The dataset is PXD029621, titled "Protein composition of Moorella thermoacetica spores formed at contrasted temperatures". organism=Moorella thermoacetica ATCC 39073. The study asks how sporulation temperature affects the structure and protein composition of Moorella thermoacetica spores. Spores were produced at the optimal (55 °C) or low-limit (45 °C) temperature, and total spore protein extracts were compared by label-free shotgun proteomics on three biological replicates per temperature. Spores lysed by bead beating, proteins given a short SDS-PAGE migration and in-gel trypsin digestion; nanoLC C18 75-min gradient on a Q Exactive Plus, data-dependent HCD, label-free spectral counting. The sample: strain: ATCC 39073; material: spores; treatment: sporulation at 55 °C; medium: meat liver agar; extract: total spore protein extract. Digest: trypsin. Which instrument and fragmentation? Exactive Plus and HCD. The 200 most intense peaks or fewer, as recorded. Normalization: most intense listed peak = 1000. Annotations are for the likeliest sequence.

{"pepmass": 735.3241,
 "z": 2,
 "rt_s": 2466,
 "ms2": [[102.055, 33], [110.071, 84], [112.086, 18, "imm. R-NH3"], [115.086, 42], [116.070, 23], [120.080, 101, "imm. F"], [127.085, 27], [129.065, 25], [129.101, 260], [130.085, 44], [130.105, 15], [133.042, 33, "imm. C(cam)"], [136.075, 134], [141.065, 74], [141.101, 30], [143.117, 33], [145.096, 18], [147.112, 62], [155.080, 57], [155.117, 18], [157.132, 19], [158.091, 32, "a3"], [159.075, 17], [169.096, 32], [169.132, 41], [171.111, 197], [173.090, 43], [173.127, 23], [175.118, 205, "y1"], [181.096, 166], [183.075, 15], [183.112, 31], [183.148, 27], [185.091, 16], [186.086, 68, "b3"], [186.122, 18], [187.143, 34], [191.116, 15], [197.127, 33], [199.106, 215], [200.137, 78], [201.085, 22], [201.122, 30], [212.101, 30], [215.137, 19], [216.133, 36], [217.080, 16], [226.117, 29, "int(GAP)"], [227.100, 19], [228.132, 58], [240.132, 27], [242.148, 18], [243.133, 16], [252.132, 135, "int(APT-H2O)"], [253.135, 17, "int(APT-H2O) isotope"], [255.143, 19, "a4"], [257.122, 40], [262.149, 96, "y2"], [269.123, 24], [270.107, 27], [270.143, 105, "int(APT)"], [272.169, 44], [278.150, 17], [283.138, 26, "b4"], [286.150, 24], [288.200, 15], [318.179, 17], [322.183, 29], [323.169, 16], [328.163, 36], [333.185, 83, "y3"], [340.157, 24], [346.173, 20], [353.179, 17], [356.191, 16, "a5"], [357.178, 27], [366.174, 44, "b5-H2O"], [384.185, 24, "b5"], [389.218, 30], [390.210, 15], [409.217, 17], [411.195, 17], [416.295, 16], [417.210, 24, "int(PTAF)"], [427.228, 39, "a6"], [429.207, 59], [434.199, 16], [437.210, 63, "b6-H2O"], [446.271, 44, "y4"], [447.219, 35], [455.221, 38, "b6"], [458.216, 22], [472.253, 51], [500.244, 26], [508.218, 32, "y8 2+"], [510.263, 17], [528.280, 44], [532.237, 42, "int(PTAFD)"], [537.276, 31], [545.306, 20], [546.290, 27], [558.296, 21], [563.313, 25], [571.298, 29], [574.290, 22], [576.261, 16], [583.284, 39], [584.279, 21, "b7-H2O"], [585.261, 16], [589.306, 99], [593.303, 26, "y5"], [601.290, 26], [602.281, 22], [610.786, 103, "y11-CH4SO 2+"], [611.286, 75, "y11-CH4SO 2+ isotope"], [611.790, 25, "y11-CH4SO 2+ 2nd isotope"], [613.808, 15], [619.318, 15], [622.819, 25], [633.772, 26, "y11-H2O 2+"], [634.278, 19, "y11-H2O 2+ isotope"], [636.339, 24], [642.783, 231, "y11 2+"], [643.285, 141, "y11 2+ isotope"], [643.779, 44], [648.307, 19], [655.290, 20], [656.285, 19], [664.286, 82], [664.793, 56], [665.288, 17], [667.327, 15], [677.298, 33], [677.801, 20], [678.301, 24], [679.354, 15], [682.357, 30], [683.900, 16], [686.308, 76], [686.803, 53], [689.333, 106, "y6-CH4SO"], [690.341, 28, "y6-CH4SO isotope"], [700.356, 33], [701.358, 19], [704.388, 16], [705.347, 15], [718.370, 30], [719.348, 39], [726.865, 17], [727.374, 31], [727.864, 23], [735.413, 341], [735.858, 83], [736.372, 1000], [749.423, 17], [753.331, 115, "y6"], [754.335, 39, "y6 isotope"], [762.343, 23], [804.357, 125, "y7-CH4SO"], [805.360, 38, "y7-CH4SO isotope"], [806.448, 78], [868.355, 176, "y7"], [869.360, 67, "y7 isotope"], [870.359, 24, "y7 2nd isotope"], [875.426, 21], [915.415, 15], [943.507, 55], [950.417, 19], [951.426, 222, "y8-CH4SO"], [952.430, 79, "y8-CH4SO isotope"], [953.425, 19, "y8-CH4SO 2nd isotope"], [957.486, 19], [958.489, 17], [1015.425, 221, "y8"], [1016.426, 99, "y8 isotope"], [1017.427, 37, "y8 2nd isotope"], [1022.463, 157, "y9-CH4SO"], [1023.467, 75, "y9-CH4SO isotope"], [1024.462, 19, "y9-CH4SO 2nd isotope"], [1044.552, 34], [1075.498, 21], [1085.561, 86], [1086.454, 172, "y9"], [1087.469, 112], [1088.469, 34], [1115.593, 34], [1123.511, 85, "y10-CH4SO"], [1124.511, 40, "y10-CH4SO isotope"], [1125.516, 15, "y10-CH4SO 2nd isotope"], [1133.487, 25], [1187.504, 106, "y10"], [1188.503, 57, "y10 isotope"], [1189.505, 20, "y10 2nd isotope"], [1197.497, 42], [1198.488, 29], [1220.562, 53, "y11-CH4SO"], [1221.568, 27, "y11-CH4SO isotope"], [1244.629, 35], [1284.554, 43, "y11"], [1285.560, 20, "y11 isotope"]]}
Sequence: GGAPTAFDC(+57.02)M(+15.99)LASR
Confidence: very likely, 90%
PTMs: carbamidomethylation on C9 and oxidation on M10 | Error: -7.0 ppm | Matched intensity: 40% | Backbone bonds with an ion: 11 of 13